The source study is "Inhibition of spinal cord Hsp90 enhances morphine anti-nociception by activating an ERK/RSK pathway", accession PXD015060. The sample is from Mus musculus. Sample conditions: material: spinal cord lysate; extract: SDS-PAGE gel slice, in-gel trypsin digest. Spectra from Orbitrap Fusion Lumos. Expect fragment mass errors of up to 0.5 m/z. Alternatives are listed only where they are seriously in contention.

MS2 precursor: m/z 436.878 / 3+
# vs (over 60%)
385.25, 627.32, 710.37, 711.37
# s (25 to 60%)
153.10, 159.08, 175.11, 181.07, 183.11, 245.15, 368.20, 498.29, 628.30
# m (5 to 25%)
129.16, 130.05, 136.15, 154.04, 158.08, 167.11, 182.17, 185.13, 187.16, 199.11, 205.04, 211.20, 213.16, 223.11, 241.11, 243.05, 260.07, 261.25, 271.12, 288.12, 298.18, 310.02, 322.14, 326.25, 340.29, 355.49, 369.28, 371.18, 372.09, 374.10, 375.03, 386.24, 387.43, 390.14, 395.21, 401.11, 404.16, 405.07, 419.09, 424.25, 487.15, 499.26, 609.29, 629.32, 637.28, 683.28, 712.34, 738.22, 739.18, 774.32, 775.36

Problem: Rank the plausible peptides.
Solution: ENT[+79.9663]KEELLPR (prob. 0.95)

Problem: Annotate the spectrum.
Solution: y1-NH3 at 158.08, y1 at 175.11, y3 at 385.25, y3 iso1 at 386.24, y4 at 498.29, y4 iso1 at 499.26, y5 at 627.32, y5 iso1 at 628.30

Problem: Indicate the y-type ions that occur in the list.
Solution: y1, y3, y4 and y5.